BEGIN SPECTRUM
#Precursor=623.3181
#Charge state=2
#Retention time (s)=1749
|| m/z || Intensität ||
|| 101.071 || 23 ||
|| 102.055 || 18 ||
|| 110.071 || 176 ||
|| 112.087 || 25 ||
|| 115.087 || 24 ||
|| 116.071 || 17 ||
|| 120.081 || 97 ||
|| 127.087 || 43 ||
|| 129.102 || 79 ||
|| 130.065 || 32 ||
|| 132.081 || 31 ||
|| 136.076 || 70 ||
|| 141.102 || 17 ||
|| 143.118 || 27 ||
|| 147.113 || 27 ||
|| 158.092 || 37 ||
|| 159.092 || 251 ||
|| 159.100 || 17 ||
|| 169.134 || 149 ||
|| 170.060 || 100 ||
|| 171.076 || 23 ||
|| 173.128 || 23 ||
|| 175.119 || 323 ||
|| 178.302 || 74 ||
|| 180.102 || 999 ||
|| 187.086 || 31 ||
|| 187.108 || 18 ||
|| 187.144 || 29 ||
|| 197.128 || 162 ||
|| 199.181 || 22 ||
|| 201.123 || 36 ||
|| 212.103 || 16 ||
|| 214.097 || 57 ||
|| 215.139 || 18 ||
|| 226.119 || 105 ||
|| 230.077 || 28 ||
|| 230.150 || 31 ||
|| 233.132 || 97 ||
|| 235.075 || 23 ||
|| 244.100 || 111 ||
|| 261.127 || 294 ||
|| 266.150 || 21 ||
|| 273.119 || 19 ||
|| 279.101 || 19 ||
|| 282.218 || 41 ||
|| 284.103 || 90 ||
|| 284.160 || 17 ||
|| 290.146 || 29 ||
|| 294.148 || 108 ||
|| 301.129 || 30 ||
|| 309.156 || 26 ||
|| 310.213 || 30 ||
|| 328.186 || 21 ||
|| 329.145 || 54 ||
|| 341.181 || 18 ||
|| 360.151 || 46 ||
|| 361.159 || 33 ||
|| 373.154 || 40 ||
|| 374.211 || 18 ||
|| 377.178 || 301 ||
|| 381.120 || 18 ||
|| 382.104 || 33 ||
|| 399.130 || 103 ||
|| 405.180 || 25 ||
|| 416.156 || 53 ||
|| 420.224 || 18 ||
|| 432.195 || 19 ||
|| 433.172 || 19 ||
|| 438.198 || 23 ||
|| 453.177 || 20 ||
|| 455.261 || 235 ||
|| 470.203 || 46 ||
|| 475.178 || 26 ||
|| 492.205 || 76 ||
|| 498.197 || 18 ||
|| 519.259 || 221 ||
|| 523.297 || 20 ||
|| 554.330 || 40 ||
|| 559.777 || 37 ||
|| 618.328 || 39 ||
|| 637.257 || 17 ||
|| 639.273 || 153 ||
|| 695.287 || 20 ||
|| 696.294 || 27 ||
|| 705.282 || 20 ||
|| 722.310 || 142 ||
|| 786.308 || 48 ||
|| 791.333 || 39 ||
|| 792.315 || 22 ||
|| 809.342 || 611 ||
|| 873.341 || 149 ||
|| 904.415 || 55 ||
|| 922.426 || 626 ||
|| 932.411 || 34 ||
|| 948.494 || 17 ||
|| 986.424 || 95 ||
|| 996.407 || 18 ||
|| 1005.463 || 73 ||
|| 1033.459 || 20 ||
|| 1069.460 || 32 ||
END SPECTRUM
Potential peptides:
- WNDVIVPQM(+15.99)K (highly likely)
PTMs: oxidation on M9 | Intensity explained: 17% | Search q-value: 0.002 | From protein: Phosphoglycerate mutase (O3P69_017993, A0AAW0TIS7) | Residues: 228-237 | Observed mass: 1244.622 Da | Termini: one end was not made by the enzyme
Assigned peaks: 101.071 [imm(Q)]; 129.102 [y1-H2O]; 147.113 [y1]; 159.092 [imm(W)]; 230.150 [y2-CH4SO]; 284.103 [b2-NH3]; 294.148 [y2]; 301.129 [b2]; 399.130 [b3-NH3]; 405.180 [y3-NH3]; 416.156 [b3]; 455.261 [y4-CH4SO]; 498.197 [b4-NH3]; 519.259 [y4]; 554.330 [y5-CH4SO]; 618.328 [y5]

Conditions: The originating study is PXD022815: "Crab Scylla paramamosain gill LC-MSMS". Derived from Scylla paramamosain. Cleavage enzyme: trypsin. Mass spectrometer: Orbitrap Fusion Lumos. Fragmentation method: HCD.